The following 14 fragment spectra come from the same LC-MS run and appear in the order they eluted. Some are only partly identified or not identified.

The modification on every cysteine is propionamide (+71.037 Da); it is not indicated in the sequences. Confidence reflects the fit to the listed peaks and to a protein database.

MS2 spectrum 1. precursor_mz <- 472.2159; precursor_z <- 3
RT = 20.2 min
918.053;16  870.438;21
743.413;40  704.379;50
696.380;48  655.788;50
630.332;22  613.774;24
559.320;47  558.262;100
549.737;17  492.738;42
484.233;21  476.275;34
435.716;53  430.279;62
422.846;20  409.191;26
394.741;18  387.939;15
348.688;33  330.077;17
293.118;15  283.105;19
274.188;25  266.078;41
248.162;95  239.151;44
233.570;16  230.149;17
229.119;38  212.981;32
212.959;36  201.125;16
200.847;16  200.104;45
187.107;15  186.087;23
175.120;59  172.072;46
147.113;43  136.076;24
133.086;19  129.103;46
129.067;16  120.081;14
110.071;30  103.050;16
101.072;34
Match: NGQMNCHEGVVR
Estimated probability: 99%
Calculated mass: 1413.6242 Da | Matched intensity: 38% | Bond coverage: 9 of 11 | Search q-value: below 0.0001 | From protein: Ribonuclease 4 (RNASE4, P15467)
Fragment ions: Q immonium = 101.072, H immonium = 110.071, b2 = 172.072, y1 = 175.120, internal GQ = 186.087, y2 = 274.188, b3-NH3 = 283.105, y4 = 430.279, y7++ = 435.716, y8++ = 492.738, y9++ = 558.262, y5 = 559.320, y10-NH3++ = 613.774, y6 = 696.380

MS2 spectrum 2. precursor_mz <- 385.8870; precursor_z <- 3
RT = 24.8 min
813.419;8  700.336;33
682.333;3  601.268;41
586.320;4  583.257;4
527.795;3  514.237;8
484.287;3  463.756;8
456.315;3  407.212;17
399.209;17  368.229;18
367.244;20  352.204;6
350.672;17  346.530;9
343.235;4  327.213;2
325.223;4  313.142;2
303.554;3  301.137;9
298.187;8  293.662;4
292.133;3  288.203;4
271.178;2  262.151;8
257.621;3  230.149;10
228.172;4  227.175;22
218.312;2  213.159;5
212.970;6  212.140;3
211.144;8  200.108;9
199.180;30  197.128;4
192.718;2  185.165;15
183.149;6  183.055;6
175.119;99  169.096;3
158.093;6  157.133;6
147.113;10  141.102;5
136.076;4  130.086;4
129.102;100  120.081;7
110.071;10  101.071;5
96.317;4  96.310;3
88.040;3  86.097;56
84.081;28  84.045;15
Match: TKLLVSDHSR
Estimated probability: 99%
Calculated mass: 1154.6408 Da | Matched intensity: 63% | Bond coverage: 9 of 9 | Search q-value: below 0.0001 | From protein: Acyl-coenzyme A synthetase ACSM1, mitochondrial (ACSM1, Q9BEA2)
Fragment ions: K-NH3 immonium = 84.081, L/I immonium = 86.097, D immonium = 88.040, H immonium = 110.071, y1-NH3 = 158.093, y1 = 175.119, internal LV-CO = 185.165, internal LL-CO = 199.180, y3++ = 200.108, b2-H2O = 212.140, internal LV = 213.159, internal LL = 227.175, b2 = 230.149, y4++ = 257.621, y2 = 262.151, y5-H2O++ = 292.133, y5++ = 301.137, b3-H2O = 325.223, b3 = 343.235, y6++ = 350.672, y9+++ = 352.204, y3 = 399.209, y7++ = 407.212, b4 = 456.315, y8++ = 463.756, y4 = 514.237, y5-H2O = 583.257, y5 = 601.268, y6 = 700.336, y7 = 813.419

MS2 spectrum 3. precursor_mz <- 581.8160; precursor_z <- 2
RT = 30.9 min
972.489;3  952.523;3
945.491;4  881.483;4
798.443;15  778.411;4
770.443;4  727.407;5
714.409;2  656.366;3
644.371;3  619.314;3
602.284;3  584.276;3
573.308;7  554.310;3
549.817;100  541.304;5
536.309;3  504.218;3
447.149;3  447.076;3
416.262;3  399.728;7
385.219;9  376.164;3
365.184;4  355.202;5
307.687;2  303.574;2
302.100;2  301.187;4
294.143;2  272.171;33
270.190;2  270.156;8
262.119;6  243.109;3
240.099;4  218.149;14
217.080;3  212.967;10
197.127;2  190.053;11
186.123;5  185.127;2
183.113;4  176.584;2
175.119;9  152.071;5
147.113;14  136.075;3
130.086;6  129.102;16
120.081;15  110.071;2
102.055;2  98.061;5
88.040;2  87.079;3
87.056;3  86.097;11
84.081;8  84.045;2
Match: RLDVATAAM(ox)AK
Estimated probability: 99%
Calculated mass: 1161.6176 Da | Matched intensity: 56% | Bond coverage: 7 of 10 | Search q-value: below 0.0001 | From protein: Long-chain specific acyl-CoA dehydrogenase, mitochondrial (ACADL, A0AAA9U0U6)
Fragment ions: K-NH3 immonium = 84.081, L/I immonium = 86.097, D immonium = 88.040, y1-H2O = 129.102, y1-NH3 = 130.086, y1 = 147.113, y2 = 218.149, b2 = 270.190, y3-CH4SO = 301.187, b7-H2O++ = 355.202, y3 = 365.184, b3 = 385.219, b8++ = 399.728, precursor-CH4SO++ = 549.817, precursor-NH3++ = 573.308, b6 = 656.366, y8-CH4SO = 714.409, b7 = 727.407, y8 = 778.411, b8 = 798.443, b9-CH4SO = 881.483, b9 = 945.491, b10-CH4SO = 952.523

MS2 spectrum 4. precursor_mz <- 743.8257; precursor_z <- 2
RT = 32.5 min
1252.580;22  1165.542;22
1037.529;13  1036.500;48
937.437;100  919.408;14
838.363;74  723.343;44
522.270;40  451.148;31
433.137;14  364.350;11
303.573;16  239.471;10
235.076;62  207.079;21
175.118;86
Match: M(ox)SSEVVDSNPYSR
Estimated probability: 99%
Calculated mass: 1485.6406 Da | Matched intensity: 90% | Bond coverage: 8 of 12 | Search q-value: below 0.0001 | From protein: Ubiquitin-like modifier-activating enzyme 5 (UBA5, A7MAZ3)
Fragment ions: y1 = 175.118, a2 = 207.079, b2 = 235.076, b4-H2O = 433.137, b4 = 451.148, y4 = 522.270, y6 = 723.343, y7 = 838.363, y8 = 937.437, y9 = 1036.500, y10 = 1165.542, y11 = 1252.580

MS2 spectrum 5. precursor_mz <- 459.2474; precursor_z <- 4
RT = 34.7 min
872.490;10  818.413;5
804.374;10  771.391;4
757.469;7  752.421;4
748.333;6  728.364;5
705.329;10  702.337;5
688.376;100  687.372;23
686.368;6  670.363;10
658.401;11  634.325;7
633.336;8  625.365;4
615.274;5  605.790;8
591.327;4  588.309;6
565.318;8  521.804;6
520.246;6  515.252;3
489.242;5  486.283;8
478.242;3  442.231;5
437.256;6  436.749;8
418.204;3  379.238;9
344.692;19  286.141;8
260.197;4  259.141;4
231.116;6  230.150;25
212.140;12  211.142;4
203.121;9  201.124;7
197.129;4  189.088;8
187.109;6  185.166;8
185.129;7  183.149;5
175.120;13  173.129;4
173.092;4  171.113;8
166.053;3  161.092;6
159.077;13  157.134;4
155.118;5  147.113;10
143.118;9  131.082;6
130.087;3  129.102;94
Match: TSKDTTASAVDVGLRQGK
Estimated probability: 90%
Calculated mass: 1832.9592 Da | Matched intensity: 32% | Bond coverage: 8 of 17 | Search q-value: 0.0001
Fragment ions: y1-H2O = 129.102, y1-NH3 = 130.087, y1 = 147.113, a2 = 161.092, y2-NH3 = 187.109, b2 = 189.088, y7++ = 379.238, y8++ = 436.749, y9++ = 486.283, b5-H2O = 515.252, y10++ = 521.804, y11++ = 565.318, y6 = 658.401, b7 = 705.329, y7 = 757.469, y8 = 872.490

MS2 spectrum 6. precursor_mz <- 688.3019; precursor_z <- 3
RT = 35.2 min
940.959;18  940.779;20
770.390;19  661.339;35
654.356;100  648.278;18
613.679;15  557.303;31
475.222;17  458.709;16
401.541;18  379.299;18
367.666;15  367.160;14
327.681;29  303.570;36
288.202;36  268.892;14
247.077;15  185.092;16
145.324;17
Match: SPPQDPEDEQGGGDPPGDLR
Estimated probability: 60%
Fragment ions: b2 = 185.092, y2 = 288.202, y6++ = 327.681, internal GDPP = 367.160, y5 = 557.303, y13-NH3++ = 648.278, y6 = 654.356

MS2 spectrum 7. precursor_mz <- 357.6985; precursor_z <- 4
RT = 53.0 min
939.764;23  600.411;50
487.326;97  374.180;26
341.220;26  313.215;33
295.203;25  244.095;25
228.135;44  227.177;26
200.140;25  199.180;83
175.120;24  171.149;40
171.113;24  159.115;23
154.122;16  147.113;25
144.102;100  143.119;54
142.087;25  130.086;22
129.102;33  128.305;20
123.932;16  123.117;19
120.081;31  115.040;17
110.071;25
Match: INLNLIHDHNPK
Estimated probability: 90%
Calculated mass: 1426.7681 Da | Matched intensity: 23% | Bond coverage: 4 of 11 | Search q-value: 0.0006 | From protein: Elongator complex protein 1 (ELP1, E1BBQ3)
Fragment ions: H immonium = 110.071, y1-H2O = 129.102, y1-NH3 = 130.086, y1 = 147.113, a2 = 200.140, b2 = 228.135, b3 = 341.220, y6++ = 374.180

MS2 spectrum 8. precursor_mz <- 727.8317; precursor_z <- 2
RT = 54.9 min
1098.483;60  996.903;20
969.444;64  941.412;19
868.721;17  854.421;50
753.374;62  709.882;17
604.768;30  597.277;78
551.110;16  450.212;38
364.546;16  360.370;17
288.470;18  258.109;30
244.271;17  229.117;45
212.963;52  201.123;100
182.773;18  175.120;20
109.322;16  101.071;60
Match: DLQEDTGVFTCR
Estimated probability: 99%
Calculated mass: 1453.6507 Da | Matched intensity: 73% | Bond coverage: 8 of 11 | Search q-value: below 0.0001 | From protein: Protein HP-20 homolog (Q2KIT0)
Fragment ions: Q immonium = 101.071, y1 = 175.120, a2 = 201.123, b2 = 229.117, internal QE = 258.109, y3 = 450.212, y4 = 597.277, y10-H2O++ = 604.768, y6 = 753.374, y7 = 854.421, y8 = 969.444, y9 = 1098.483

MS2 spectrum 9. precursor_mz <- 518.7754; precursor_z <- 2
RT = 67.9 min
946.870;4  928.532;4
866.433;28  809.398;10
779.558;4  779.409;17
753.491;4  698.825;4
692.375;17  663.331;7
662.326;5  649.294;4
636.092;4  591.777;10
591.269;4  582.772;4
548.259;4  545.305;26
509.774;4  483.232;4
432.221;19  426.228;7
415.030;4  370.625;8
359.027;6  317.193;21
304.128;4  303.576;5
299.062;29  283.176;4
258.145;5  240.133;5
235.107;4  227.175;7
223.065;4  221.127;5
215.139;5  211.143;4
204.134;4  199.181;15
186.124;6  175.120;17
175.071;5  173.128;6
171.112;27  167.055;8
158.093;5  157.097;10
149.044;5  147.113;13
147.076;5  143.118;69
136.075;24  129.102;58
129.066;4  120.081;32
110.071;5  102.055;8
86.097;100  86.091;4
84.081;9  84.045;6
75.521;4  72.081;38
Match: GLSSFLDAAR
Estimated probability: 99%
Calculated mass: 1035.5349 Da | Matched intensity: 50% | Bond coverage: 7 of 9 | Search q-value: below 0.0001 | From protein: Rho guanine nucleotide exchange factor 1 (ARHGEF1, A0AAA9TE39)
Fragment ions: L/I immonium = 86.097, F immonium = 120.081, a2 = 143.118, internal SS-CO = 147.076, y1-NH3 = 158.093, b2 = 171.112, internal SS = 175.071, y1 = 175.120, internal SF = 235.107, b3-H2O = 240.133, b3 = 258.145, y3 = 317.193, y4 = 432.221, precursor-H2O++ = 509.774, y5 = 545.305, y6 = 692.375, y7 = 779.409, y8 = 866.433

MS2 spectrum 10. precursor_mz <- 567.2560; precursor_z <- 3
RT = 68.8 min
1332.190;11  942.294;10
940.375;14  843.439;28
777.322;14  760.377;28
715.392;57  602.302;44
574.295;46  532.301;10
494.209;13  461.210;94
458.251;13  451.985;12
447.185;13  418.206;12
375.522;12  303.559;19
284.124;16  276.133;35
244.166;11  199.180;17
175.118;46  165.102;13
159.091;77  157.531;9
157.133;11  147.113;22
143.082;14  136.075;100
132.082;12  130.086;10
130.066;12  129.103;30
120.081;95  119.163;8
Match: YCGVPGEYWLGNDR
Estimated probability: 90%
Calculated mass: 1698.7460 Da | Matched intensity: 47% | Bond coverage: 6 of 13 | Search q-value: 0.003 | From protein: Fibrinogen beta chain (FGB, P02676)
Fragment ions: Y immonium = 136.075, W immonium = 159.091, y1 = 175.118, internal PGE = 284.124, internal PGEY = 447.185, y4 = 461.210, b4 = 494.209, y5 = 574.295, y6 = 760.377, b7 = 777.322, b8 = 940.375
Probable co-eluting peptide: AAFQLGSPWR [z=2] - b2 = 143.082, b4 = 418.206, y3 = 458.251, y5 = 602.302, y6 = 715.392

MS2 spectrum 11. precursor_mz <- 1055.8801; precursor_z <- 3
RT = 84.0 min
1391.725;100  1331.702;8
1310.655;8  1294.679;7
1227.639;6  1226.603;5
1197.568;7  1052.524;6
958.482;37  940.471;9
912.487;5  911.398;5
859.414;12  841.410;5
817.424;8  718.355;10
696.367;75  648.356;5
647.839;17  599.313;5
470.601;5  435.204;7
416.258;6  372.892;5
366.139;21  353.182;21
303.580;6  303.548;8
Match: VLSGSGSEAAVPSVCFLVPPPNQEALEAVAR
Estimated probability: 60%
Fragment ions: y4 = 416.258, internal CFL = 435.204, y11++ = 599.313, y12++ = 647.839, y13++ = 696.367, internal PSVCFL = 718.355, b10-H2O = 841.410, b10 = 859.414, b11-H2O = 940.471, b11 = 958.482, y12 = 1294.679, y13 = 1391.725

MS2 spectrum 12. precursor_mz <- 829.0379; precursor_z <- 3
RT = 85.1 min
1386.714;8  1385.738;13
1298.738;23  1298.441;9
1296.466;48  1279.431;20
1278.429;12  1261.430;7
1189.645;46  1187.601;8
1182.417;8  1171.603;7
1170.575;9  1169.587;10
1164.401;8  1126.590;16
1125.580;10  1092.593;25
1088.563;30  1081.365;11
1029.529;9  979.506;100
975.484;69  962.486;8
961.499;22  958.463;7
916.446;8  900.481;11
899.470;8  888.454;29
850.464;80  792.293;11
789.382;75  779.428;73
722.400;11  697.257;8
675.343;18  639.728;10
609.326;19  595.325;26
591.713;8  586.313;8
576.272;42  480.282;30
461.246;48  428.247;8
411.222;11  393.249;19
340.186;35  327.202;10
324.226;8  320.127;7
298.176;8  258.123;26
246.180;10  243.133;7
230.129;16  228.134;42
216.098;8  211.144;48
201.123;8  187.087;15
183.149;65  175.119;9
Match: AWGSEM(ox)NCDTNPLEAGLESFVK
Estimated probability: 99%
Calculated mass: 2484.0937 Da | Matched intensity: 56% | Bond coverage: 14 of 21 | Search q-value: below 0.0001 | From protein: Dimethylglycine dehydrogenase (DMGDH, F1MDJ6)
Fragment ions: internal PL-CO = 183.149, internal PL = 211.144, internal TN = 216.098, a2 = 230.129, internal LE = 243.133, y2 = 246.180, b2 = 258.123, internal PLE = 340.186, y3 = 393.249, internal PLEA = 411.222, y4 = 480.282, y11++ = 595.325, y5 = 609.326, y6 = 722.400, y7 = 779.428, b7 = 792.293, y8 = 850.464, y9-H2O = 961.499, y9-NH3 = 962.486, y9 = 979.506, b9 = 1081.365, y10 = 1092.593, b10-H2O = 1164.401, b10 = 1182.417, y11 = 1189.645, b11-NH3 = 1279.431, b11 = 1296.466, y13-H2O = 1386.714
Probable co-eluting peptide: LNVTSTWNLASPLLSVNVDGTQR [z=3] - y1 = 175.119, b2 = 228.134, b3 = 327.202, b4 = 428.247, y4 = 461.246, y5 = 576.272, y6 = 675.343, y7 = 789.382, y8 = 888.454, b8 = 916.446, y9 = 975.484, b9 = 1029.529, y10 = 1088.563, b11 = 1187.601, y13 = 1385.738

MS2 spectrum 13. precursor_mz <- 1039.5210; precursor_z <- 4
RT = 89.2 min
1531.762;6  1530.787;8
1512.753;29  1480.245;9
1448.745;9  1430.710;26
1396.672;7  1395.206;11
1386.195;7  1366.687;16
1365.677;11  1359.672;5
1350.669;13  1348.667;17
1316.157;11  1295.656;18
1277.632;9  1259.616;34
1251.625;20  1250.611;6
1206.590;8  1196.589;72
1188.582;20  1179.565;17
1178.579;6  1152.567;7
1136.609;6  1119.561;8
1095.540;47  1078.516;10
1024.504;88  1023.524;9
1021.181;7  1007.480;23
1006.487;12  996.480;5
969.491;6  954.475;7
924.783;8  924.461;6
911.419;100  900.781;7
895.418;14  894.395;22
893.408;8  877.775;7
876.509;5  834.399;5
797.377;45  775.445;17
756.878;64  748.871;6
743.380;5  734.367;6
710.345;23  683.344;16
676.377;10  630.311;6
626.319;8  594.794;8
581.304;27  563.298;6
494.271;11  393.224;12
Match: AALPSHVVTM(ox)LDNFPTNLHPMSQLSAAVTALNSESTFAR
Estimated probability: 99%
Calculated mass: 4154.0565 Da | Matched intensity: 82% | Bond coverage: 22 of 38 | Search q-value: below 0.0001 | From protein: Citrate synthase, mitochondrial (CS, Q29RK1)
Fragment ions: y3 = 393.224, y4 = 494.271, y5-H2O = 563.298, y5 = 581.304, b12++ = 626.319, b7 = 676.377, b13++ = 683.344, y6 = 710.345, b14++ = 756.878, b8 = 775.445, y7 = 797.377, b24+++ = 877.775, y8-H2O = 893.408, y8-NH3 = 894.395, y8 = 911.419, b18++ = 969.491, y9-H2O = 1006.487, y9-NH3 = 1007.480, b10 = 1023.524, y9 = 1024.504, y10-NH3 = 1078.516, y10 = 1095.540, b11 = 1136.609, y11-H2O = 1178.579, y11-NH3 = 1179.565, y11 = 1196.589, b23-H2O++ = 1250.611, b23++ = 1259.616, y12 = 1295.656, b24++ = 1316.157, b13-NH3 = 1348.667, b25-H2O++ = 1350.669, b25++ = 1359.672, b13 = 1365.677, y13 = 1366.687, b26-H2O++ = 1386.195, b27++ = 1430.710, b14-CH4SO = 1448.745, b28++ = 1480.245, b14 = 1512.753

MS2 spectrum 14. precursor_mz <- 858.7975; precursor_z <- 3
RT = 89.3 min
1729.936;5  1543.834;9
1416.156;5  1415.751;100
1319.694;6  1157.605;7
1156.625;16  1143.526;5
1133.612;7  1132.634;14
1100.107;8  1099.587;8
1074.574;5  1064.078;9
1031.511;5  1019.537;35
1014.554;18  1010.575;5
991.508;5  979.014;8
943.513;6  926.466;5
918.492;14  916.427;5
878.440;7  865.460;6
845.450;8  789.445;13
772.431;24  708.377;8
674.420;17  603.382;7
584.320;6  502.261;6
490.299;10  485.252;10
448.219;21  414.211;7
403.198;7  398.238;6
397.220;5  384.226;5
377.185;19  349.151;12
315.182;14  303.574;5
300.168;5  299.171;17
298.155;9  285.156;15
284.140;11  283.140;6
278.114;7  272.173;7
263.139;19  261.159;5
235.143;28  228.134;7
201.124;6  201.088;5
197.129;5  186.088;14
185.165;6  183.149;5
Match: VYNAVANLWKPWLTEDAITTLR
Estimated probability: 99%
Calculated mass: 2573.3642 Da | Matched intensity: 77% | Bond coverage: 15 of 21 | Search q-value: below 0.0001 | From protein: Cyclic GMP-AMP phosphodiesterase SMPDL3A (SMPDL3A, Q3ZC91)
Fragment ions: internal NA = 186.088, internal NL = 228.134, a2 = 235.143, b2 = 263.139, internal YN = 278.114, internal PW = 284.140, internal NAV = 285.156, internal ANL = 299.171, internal LW = 300.168, internal WK = 315.182, internal YNA = 349.151, b3 = 377.185, internal VANL = 398.238, internal NLW = 414.211, b4 = 448.219, internal ANLW = 485.252, y4 = 490.299, y5 = 603.382, y6 = 674.420, y12++ = 708.377, y13++ = 772.431, y7 = 789.445, b8 = 845.450, y14++ = 865.460, y8 = 918.492, y16++ = 979.014, y17++ = 1014.554, y9 = 1019.537, b9 = 1031.511, y18++ = 1064.078, y19++ = 1099.587, y10 = 1132.634, y20++ = 1156.625, y12 = 1415.751, y13 = 1543.834, y14 = 1729.936

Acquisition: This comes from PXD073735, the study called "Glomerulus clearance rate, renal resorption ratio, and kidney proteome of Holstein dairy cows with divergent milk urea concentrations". The sample material stems from Bos taurus. Sample conditions: strain: German Holstein; material: kidney cortex and medulla; medium: total mixed ration, 15% crude protein. Digestion protease: trypsin. The measurements were made on Q Exactive HF.